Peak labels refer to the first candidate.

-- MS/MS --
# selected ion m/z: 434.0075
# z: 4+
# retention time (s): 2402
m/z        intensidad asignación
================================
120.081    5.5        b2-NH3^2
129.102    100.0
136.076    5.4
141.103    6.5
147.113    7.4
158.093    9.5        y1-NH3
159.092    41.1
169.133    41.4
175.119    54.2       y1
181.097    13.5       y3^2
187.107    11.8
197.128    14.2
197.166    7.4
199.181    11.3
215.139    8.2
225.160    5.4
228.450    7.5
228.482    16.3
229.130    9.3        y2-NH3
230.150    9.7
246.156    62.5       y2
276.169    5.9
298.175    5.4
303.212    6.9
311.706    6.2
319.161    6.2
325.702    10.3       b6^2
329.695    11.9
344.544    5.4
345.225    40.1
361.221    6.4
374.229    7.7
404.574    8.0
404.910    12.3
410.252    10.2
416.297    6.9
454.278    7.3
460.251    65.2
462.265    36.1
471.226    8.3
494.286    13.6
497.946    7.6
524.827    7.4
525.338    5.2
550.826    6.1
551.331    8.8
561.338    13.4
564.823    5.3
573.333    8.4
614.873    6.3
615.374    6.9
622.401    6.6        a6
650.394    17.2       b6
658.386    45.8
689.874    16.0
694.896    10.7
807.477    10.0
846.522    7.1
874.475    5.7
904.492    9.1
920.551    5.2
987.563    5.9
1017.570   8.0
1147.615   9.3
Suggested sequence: RVPLSPLSLLAGPADAR (confidence 0.80) / VPLSPLSLLAGPADARR (confidence 0.10)
More than one sequence is compatible with the scan.

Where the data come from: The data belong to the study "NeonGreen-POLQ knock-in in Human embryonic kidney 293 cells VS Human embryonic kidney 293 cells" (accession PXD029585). The origin of the sample is Homo sapiens. Pull-down of endogenously NeonGreen-tagged DNA polymerase theta (Polθ) from nuclear extracts of HEK-293T knock-in cells to identify its binding partners, compared with the same beads incubated in extracts of untagged parental HEK cells. The study addresses how Polθ repairs DNA double-strand breaks in mitosis and interacts with homologous recombination proteins; three independent experiments were analysed. Sample conditions: strain: HEK-293T; material: nuclear extract; extract: mNeonGreen-Trap immunoprecipitation. Enzyme: trypsin. MS/MS on Orbitrap Exploris 480, fragmentation by HCD.